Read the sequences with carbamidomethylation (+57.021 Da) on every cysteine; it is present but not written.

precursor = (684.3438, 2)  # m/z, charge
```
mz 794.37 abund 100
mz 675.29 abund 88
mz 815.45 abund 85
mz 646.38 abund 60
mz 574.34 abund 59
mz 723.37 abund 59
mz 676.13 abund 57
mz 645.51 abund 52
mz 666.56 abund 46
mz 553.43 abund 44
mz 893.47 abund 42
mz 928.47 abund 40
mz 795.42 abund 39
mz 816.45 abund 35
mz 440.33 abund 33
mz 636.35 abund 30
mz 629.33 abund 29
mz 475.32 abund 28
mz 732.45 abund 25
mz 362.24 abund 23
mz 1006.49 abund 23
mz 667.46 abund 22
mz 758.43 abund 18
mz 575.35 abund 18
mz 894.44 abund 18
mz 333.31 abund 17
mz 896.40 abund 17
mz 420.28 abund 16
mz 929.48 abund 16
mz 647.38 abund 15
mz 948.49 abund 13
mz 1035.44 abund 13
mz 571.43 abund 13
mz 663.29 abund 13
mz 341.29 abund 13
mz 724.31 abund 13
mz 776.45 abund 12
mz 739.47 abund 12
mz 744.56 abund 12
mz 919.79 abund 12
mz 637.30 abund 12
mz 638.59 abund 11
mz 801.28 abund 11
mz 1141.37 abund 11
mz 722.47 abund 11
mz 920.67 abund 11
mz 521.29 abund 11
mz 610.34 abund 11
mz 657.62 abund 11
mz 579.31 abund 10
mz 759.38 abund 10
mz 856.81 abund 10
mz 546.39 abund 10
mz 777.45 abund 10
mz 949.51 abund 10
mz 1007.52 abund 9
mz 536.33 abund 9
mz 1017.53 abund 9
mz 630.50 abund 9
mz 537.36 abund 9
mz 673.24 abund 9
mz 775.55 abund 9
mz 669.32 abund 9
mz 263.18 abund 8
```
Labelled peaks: y3 333.31; y4 420.28; y5 521.29; y6 636.35; y7 723.37; y8 794.37; y9 893.47; y10 1006.49; y11^2+ 553.43; b2 263.18; b3 362.24; b4 475.32; b5 574.34; b6 645.51; b7 732.45; b9 948.49; b10 1035.44; b10-H2O 1017.53; a5 546.39; p-H2O^2+ 675.29; b5 iso1 575.35; y6 iso1 637.30; y7 iso1 724.31; y8 iso1 795.42; y9 iso1 894.44; b9 iso1 949.51; y10 iso1 1007.52
Putative IDs: {"DFVLVASDTSSAR": "99%"}
Modified residues: none; Formula: C58H94N16O22; Bond coverage: 9 of 12; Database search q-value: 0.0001; Residues whose order the peaks leave open: D1-F2, S11-R13

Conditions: The material is from Magallana gigas. Sample details: material: gill mitochondria; extract: phosphoprotein-enriched mitochondrial proteins. Proteins were digested with trypsin. Fragmentation: CID. Fragment m/z values are accurate only to about 0.5.